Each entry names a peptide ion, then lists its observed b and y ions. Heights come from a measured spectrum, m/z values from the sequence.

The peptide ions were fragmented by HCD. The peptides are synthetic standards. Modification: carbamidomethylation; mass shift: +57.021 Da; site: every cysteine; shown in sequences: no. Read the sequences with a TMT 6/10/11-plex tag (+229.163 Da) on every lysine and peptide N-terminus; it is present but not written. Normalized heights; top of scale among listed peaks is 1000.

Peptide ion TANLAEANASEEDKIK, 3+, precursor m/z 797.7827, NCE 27
376.276 / 250 y1
423.812 / 1000 y3 2+
481.326 / 125 y4 2+
545.847 / 125 y5 2+
629.382 / 125 b4
781.943 / 250 y10 2+
829.462 / 125 b6
881.983 / 250 y12 2+
951.994 / 125 b14 2+
995.547 / 125 y14 2+
1008.536 / 250 b15 2+
1031.065 / 125 y15 2+
1545.723 / 250 b13

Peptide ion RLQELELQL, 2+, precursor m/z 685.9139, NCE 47
132.102 / 180 y1
260.160 / 40 y2
378.732 / 1000 b4 2+
386.271 / 210 b1
435.274 / 310 b5 2+
499.355 / 130 b2
499.795 / 520 b6 2+
556.337 / 30 b7 2+
627.414 / 90 b3
756.457 / 380 b4
869.541 / 120 b5
998.583 / 260 b6
1111.667 / 10 b7

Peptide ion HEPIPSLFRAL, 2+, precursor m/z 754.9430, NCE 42
132.102 / 20 y1
203.139 / 40 y2
353.716 / 130 y6 2+
359.240 / 80 y3
367.229 / 970 b1
402.234 / 30 b5 2+
445.750 / 40 b6 2+
496.272 / 860 b2
506.309 / 50 y4
593.324 / 210 b3
619.393 / 50 y5
653.877 / 50 b9 2+
689.396 / 30 b10 2+
706.409 / 520 b4
803.477 / 340 y7
890.493 / 80 b6
916.561 / 40 y8
1003.577 / 40 b7
1013.614 / 1000 y9
1142.657 / 200 y10
1150.646 / 30 b8

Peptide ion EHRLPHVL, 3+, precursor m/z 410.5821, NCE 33
132.102 / 30 y1
231.170 / 60 y2
326.690 / 90 b3 2+
359.213 / 90 b1
383.232 / 70 b4 2+
431.758 / 140 b5 2+
496.272 / 20 b2
500.288 / 1000 b6 2+
549.822 / 20 b7 2+
862.510 / 10 b5

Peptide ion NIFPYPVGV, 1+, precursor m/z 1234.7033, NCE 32
274.176 / 20 y3
344.213 / 350 b1
371.229 / 300 y4
457.297 / 660 b2
534.292 / 40 y5
604.366 / 1000 b3
631.345 / 80 y6
701.418 / 110 b4
778.413 / 50 y7
864.482 / 370 b5
961.534 / 10 b6
1060.603 / 70 b7
1117.624 / 20 b8

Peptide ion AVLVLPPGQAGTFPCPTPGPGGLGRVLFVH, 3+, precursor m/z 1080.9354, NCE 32
156.077 / 200 y1
255.145 / 70 y2
301.207 / 30 b1
400.276 / 60 b2
402.214 / 30 y3
513.360 / 130 b3
515.298 / 10 y4
576.338 / 30 y11 2+
604.849 / 10 y12 2+
612.428 / 360 b4
653.375 / 180 y13 2+
725.512 / 1000 b5
752.425 / 70 y15 2+
822.565 / 30 b6
827.489 / 20 y7
832.440 / 20 y16 2+
880.967 / 170 y17 2+
954.501 / 50 y18 2+
976.639 / 20 b8
1104.698 / 20 b9
1151.668 / 40 y11
1175.735 / 20 b10
1208.690 / 20 y12
1258.647 / 70 y25 2+
1305.743 / 120 y13
1333.804 / 10 b12
1480.873 / 30 b13
1503.843 / 60 y15
1760.927 / 50 y17

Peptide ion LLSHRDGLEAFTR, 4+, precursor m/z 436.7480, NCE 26
175.119 / 130 y1
212.121 / 120 y3 2+
247.640 / 60 y4 2+
276.167 / 450 y2
279.515 / 20 b5 3+
317.857 / 30 b6 3+
336.864 / 200 b7 3+
340.718 / 10 b4 2+
343.254 / 130 b1
374.559 / 130 b8 3+
401.207 / 40 y10 3+
417.573 / 640 b9 3+
418.769 / 30 b5 2+
423.235 / 800 y3
430.218 / 20 y11 3+
441.252 / 200 b10 3+
456.338 / 110 b2
476.282 / 60 b6 2+
494.272 / 830 y4
504.793 / 570 b7 2+
532.778 / 70 y9 2+
543.370 / 60 b3
561.335 / 940 b8 2+
601.307 / 100 y10 2+
623.315 / 230 y5
625.856 / 1000 b9 2+
644.823 / 80 y11 2+
661.375 / 350 b10 2+
734.909 / 10 b11 2+
908.447 / 20 y8